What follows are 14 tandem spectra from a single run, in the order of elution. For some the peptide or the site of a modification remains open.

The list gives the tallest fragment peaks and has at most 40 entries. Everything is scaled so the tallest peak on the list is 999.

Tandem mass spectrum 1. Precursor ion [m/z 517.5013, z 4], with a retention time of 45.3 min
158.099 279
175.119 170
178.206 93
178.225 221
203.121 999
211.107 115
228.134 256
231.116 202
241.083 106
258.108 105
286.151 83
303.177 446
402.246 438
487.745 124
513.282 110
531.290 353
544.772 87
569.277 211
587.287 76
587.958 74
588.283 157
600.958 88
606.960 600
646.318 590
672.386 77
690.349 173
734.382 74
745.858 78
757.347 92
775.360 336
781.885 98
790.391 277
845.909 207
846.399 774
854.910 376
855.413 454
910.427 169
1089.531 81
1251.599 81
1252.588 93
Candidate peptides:
1. MVQEAEK[GG]YKAEDEVQR (70%)
2. MVQEAEKYK[GG]AEDEVQR (30%)
The doubt is over which residue is modified.
Source protein: Heat shock 70 kDa protein 1A (HSPA1A, P0DMV8)
Position in protein: 518-533
Fragment assignments, taking the likeliest candidate: 175.119 = y1; 303.177 = y2; 402.246 = y3; 531.290 = y4; 646.318 = y5; 775.360 = y6; 846.399 = y7; 487.745 = y8²⁺; 569.277 = y9²⁺; 690.349 = y10²⁺; 790.391 = y12²⁺; 854.910 = y13²⁺; 231.116 = b2; 286.151 = y2-NH3; 513.282 = y4-H2O; 757.347 = y6-H2O; 745.858 = y11-H2O²⁺; 781.885 = y12-NH3²⁺; 845.909 = y13-H2O²⁺; 910.427 = y14-NH3²⁺; 203.121 = a2; 228.134 = internal VQ; 258.108 = internal QE; 855.413 = y13²⁺ M+1

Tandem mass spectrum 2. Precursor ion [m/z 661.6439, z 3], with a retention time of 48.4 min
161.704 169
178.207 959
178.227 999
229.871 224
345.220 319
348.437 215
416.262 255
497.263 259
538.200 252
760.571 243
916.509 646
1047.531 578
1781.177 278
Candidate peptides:
1. VDC[Carbamidomethyl]QAYAQTC[Carbamidomethyl]QK[GG]AGIR (60%)
2. anything else (40%)
Fragment assignments: 345.220 = y3; 416.262 = y4; 1047.531 = y8

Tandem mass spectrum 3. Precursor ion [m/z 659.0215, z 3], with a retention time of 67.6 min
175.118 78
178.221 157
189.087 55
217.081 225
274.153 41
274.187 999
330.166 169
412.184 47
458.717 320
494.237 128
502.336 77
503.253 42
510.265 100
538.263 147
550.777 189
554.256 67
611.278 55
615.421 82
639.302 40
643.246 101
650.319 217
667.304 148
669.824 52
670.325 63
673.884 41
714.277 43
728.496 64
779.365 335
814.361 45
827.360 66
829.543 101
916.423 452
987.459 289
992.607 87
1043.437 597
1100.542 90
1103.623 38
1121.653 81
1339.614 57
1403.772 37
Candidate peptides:
1. QTGEGVGPQEYTLLK[GG]LK (80%)
2. QTGEGVGPQEYTLLKLK[GG] (5%)
The doubt is over which residue is modified.
Source protein: Leucine--tRNA ligase, cytoplasmic (LARS1, Q9P2J5)
Position in protein: 254-270
Fragment assignments, taking the likeliest candidate: 502.336 = y3; 615.421 = y4; 728.496 = y5; 829.543 = y6; 992.607 = y7; 1121.653 = y8; 673.884 = y10²⁺; 1403.772 = y11; 1103.623 = y8-H2O; 554.256 = b6-H2O; 611.278 = b7-H2O

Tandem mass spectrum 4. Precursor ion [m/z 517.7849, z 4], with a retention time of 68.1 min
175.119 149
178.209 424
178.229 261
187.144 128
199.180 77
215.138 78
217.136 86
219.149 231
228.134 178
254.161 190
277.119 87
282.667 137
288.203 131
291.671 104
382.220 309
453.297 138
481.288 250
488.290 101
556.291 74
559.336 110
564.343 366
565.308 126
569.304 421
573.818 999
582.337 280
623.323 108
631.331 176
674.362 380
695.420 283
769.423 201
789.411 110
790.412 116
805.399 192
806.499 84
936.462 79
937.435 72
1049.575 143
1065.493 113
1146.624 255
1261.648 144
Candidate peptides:
1. VFGALK[GG]GAVDGGLSIPHSTK (90%)
Intensity explained: 17%
Source protein: Large ribosomal subunit protein uL18 (RPL5, P46777)
Position in protein: 159-178
Fragment assignments: 569.304 = y5; 228.134 = y6³⁺; 769.423 = y7; 556.291 = y11²⁺; 488.290 = b5; 565.308 = b11²⁺; 219.149 = a2

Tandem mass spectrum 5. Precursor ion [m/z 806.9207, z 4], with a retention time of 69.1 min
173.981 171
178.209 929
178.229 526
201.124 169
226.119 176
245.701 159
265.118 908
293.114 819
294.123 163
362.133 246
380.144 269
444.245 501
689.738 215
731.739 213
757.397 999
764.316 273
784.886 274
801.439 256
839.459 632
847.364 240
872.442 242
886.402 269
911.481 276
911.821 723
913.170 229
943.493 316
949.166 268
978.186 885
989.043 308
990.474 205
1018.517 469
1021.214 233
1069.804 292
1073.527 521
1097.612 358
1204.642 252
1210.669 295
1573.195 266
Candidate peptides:
1. YESLTDPSK[GG]LDSGKELHINLIPNKQDR (65%)
2. YESLTDPSKLDSGK[GG]ELHINLIPNKQDR (20%)
The doubt is over which residue is modified.
Source protein: Heat shock protein HSP 90-alpha (HSP90AA1, P07900)
Position in protein: 61-87
Fragment assignments, taking the likeliest candidate: 757.397 = y6; 1097.612 = y9; 1210.669 = y10; 989.043 = y17²⁺; 839.459 = y21³⁺; 911.481 = y23³⁺; 949.166 = y24³⁺; 978.186 = y25³⁺; 1021.214 = y26³⁺; 293.114 = b2; 380.144 = b3; 362.133 = b3-H2O; 265.118 = a2; 201.124 = internal SL; 911.821 = y23³⁺ M+1

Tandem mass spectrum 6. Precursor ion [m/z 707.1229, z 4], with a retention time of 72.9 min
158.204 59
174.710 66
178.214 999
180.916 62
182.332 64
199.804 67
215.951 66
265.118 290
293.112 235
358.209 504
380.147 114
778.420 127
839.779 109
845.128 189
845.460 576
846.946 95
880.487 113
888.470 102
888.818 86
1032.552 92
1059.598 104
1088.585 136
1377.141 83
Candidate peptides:
1. YESLTDPSKLDSGK[GG]ELHINLIPNK (30%)
2. YESLTDPSK[GG]LDSGKELHINLIPNK (30%)
3. anything else (40%)
The doubt is over which residue is modified.
Fragment assignments, taking the likeliest candidate: 358.209 = y3; 778.420 = y20³⁺; 845.128 = y22³⁺; 293.112 = b2; 380.147 = b3; 265.118 = a2

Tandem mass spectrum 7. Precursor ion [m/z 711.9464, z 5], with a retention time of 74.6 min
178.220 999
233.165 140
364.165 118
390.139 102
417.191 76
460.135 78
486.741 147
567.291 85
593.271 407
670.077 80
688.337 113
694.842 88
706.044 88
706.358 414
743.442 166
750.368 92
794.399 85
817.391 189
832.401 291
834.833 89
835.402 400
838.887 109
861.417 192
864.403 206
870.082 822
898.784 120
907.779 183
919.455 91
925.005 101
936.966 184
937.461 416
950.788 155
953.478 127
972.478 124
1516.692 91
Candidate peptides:
1. K[GG]SEIEYYAMLAKTGVHHYSGNNIELGTAC[Carbamidomethyl]GK (40%)
2. KSEIEYYAMLAK[GG]TGVHHYSGNNIELGTAC[Carbamidomethyl]GK (20%)
3. anything else (40%)
The doubt is over which residue is modified.
Fragment assignments, taking the likeliest candidate: 364.165 = y3; 593.271 = y6; 706.358 = y7; 835.402 = y8; 864.403 = b6; 567.291 = b14³⁺; 870.082 = b22³⁺; 907.779 = b23³⁺; 950.788 = b24³⁺; 417.191 = y4-H2O; 688.337 = y7-H2O; 817.391 = y8-H2O

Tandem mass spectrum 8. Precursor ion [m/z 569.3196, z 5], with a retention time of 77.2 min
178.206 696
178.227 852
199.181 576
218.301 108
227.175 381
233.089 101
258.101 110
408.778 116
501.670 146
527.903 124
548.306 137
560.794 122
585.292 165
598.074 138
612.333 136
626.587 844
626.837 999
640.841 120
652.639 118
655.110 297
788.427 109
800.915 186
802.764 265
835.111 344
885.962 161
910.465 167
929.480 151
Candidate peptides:
1. LLLPGELAKHAVSEGTKAVTK[GG]YTSSK (35%)
2. LLLPGELAKHAVSEGTK[GG]AVTKYTSSK (20%)
3. anything else (45%)
The doubt is over which residue is modified.
Fragment assignments, taking the likeliest candidate: 585.292 = y5; 800.915 = y14²⁺; 885.962 = y16²⁺; 802.764 = y22³⁺; 835.111 = y23³⁺; 227.175 = b2; 910.465 = y7-H2O; 199.181 = a2

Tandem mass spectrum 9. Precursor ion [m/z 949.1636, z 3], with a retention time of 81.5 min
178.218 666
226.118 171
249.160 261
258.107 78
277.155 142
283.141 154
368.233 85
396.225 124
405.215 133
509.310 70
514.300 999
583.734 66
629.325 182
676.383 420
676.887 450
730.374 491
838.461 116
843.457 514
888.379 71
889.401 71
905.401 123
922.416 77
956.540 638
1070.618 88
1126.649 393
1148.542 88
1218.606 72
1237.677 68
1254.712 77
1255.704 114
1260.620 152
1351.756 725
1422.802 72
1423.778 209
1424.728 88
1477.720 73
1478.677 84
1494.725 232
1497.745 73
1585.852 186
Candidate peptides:
1. YIQEQNEK[GG]IYAPQGLLLTDPIER (99%)
Intensity explained: 78%
Source protein: Golgin subfamily A member 7 (GOLGA7, Q7Z5G4)
Position in protein: 96-118
Fragment assignments: 514.300 = y4; 629.325 = y5; 730.374 = y6; 843.457 = y7; 956.540 = y8; 1126.649 = y10; 1254.712 = y11; 1351.756 = y12; 676.383 = y12²⁺; 1422.802 = y13; 1585.852 = y14; 277.155 = b2; 405.215 = b3; 905.401 = b7; 1260.620 = b9; 1494.725 = b11; 1237.677 = y11-NH3; 888.379 = b7-NH3; 249.160 = a2; 226.118 = internal PQ; 258.107 = internal QE; 283.141 = internal PQG; 396.225 = internal PQGL; 509.310 = internal PQGLL; 676.887 = y12²⁺ M+1

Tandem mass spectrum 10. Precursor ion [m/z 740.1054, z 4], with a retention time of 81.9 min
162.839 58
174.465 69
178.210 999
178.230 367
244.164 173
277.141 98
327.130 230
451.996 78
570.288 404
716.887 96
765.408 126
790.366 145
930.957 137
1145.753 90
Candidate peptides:
1. K[GG]WQFVEKLQDLDTDYGSGYPNDPK (35%)
2. KWQFVEK[GG]LQDLDTDYGSGYPNDPK (20%)
3. anything else (45%)
The doubt is over which residue is modified.
Fragment assignments, taking the likeliest candidate: 244.164 = y2; 570.288 = y5; 790.366 = y7; 765.408 = b11²⁺; 930.957 = b14²⁺; 327.130 = internal PND

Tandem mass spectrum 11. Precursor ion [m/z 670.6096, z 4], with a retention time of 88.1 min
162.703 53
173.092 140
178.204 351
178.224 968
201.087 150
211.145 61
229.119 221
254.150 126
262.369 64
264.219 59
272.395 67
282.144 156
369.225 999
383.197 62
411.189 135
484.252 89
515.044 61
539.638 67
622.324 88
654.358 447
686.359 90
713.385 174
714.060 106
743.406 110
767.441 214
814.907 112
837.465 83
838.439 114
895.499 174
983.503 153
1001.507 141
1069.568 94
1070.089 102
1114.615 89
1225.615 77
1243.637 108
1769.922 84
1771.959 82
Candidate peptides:
1. EAVELPLTHFELYK[GG]QIGIDPPR (90%)
Intensity explained: 47%
Source protein: 26S proteasome regulatory subunit 6B (PSMC4, P43686)
Position in protein: 179-200
Fragment assignments: 369.225 = y3; 484.252 = y4; 654.358 = y6; 767.441 = y7; 895.499 = y8; 1069.568 = y17²⁺; 713.385 = y17³⁺; 201.087 = b2; 282.144 = b3-H2O; 411.189 = b4-H2O; 173.092 = a2; 211.145 = internal LP; 229.119 = internal VE

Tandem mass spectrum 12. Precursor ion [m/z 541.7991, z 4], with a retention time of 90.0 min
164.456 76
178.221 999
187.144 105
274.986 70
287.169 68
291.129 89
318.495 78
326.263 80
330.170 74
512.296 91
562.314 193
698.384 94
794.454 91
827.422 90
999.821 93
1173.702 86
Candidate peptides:
1. NK[GG]LDLETLTDILQHQIR (90%)
Intensity explained: 20%
Source protein: Arylamine N-acetyltransferase 1 (NAT1, P18440)
Position in protein: 17-33
Fragment assignments: 794.454 = y6; 562.314 = y9²⁺; 698.384 = b5; 827.422 = b6

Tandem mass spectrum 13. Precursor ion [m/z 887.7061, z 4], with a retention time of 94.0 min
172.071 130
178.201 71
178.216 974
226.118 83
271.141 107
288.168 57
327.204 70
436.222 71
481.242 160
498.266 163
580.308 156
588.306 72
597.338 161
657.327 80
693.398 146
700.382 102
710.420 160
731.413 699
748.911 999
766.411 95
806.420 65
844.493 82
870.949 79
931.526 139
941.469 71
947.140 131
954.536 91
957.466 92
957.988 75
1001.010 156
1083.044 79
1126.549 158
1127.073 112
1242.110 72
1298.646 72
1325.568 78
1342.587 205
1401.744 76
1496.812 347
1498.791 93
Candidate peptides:
1. GNVQVVIPFLTESYSSSQDPPEK[GG]SIPIC[Carbamidomethyl]TLK (90%)
Intensity explained: 61%
Source protein: Ubiquitin-like modifier-activating enzyme 1 (UBA1, P22314)
Position in protein: 605-635
Fragment assignments: 731.413 = y6; 844.493 = y7; 931.526 = y8; 700.382 = y11²⁺; 1496.812 = y12; 748.911 = y12²⁺; 806.420 = y13²⁺; 957.466 = y16²⁺; 1001.010 = y17²⁺; 172.071 = b2; 271.141 = b3; 498.266 = b5; 597.338 = b6; 710.420 = b7; 954.536 = b9; 481.242 = b5-NH3; 580.308 = b6-NH3; 693.398 = b7-NH3; 327.204 = internal VQV; 588.306 = internal PFLTE; 766.411 = internal PPEK[GG]SI

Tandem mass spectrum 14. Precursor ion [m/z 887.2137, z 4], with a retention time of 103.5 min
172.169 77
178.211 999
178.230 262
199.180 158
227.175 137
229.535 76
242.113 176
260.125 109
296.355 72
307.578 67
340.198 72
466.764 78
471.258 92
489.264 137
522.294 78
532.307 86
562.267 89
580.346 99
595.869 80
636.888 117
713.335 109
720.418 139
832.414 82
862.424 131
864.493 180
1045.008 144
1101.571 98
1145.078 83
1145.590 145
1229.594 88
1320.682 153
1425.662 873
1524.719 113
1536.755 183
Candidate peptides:
1. ILPNK[GG]VDPLVSLMMVEKVPDSTYEMIGGLDK (45%)
2. ILPNKVDPLVSLMMVEK[GG]VPDSTYEMIGGLDK (10%)
3. anything else (45%)
The doubt is over which residue is modified.
Fragment assignments, taking the likeliest candidate: 489.264 = y5; 862.424 = y8; 1425.662 = y13; 713.335 = y13²⁺; 1524.719 = y14; 227.175 = b2; 471.258 = y5-H2O; 199.180 = a2

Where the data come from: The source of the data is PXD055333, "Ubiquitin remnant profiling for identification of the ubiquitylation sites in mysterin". Sample source (organism): Homo sapiens. Digestion: trypsin. Fragmentation: HCD; instrument: Orbitrap Fusion Lumos.